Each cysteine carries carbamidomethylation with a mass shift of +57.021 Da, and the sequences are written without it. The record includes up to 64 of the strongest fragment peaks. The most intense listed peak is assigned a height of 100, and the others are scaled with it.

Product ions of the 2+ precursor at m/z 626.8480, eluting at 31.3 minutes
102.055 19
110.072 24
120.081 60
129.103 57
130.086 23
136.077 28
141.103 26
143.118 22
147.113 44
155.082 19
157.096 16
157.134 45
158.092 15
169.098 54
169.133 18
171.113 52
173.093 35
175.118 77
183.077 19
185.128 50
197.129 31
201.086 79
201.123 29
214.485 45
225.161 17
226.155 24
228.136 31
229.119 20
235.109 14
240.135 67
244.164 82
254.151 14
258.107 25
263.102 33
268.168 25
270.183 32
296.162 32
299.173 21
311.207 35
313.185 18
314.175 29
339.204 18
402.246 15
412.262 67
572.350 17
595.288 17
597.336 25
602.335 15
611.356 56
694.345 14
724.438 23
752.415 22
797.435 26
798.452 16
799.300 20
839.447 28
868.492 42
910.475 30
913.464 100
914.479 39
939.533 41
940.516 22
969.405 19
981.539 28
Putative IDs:
1. EAIAASIHDVVK	90%
PTMs: none
Monoisotopic mass: 1251.6823 Da
Mass error: -0.7 ppm
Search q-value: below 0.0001
Protein: Propanal dehydrogenase (CoA-propanoylating) (hsaG, P9WQH3)
Measured neutral mass: 1251.681 Da
Order not shown by the fragments: E1-A2, A5-I7, H8-V11
Peak assignments:
102.055 → a1
110.072 → Imm-H
129.103 → y1-H2O
130.086 → y1-NH3
147.113 → y1
173.093 → a2
183.077 → b2-H2O
201.086 → b2
296.162 → b3-H2O
314.175 → b3
597.336 → y5
868.492 → y8
939.533 → y9

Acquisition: Sample organism: Mycobacterium tuberculosis. Cells grown statically in Middlebrook 7H9 with OADC, bead-beating lysis, SDS/DTT, 1D SDS-PAGE, in-gel trypsin digestion (fractionated or total load), C18 cleanup; nano-LC C18 with Q Exactive HF, data-dependent top-25 HCD. Recorded for this sample: material: cells; medium: Middlebrook 7H9 with OADC; extract: whole-cell lysate, in-gel trypsin digest. Proteolytic enzyme: trypsin.